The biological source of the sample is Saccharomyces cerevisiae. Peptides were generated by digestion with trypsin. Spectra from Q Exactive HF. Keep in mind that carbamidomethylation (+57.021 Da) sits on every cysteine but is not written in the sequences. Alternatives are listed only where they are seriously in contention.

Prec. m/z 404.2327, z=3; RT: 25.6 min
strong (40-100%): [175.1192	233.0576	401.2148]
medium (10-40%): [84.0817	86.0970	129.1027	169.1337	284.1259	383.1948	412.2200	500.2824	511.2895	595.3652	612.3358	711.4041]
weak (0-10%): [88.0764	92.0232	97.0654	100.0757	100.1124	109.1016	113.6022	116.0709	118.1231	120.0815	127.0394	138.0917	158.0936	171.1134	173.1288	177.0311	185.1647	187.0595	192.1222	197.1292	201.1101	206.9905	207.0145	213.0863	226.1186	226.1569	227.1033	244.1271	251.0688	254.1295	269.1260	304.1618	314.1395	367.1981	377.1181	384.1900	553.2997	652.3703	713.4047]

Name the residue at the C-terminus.
Arginine, symbol R.

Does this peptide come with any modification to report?
Negative.

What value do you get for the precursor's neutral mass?
1209.676 Da. Working: subtract the proton mass 1.00728 from the m/z, then multiply by 3.

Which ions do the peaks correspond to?
175.1192 y1; 304.1618 y2; 401.2148 y3; 201.1101 y3 2+; 500.2824 y4; 612.3358 b6; 711.4041 b7; 158.0936 y1-NH3; 384.1900 y3-NH3; 173.1288 a2; 169.1337 int VP-CO; 171.1134 int AV; 197.1292 int VP; 213.0863 int PD; 226.1569 int KP; 227.1033 int PE; 284.1259 int PDA; 383.1948 int PDAV; 412.2200 int KPDA; 84.0817 imm K-NH3; 86.0970 imm L/I

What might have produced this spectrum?
SIKPDAVVPER
Reliability: very strong
Close rivals: nothing close

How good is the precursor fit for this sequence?
Theoretical m/z = 404.2312, thus error = +3.7 ppm.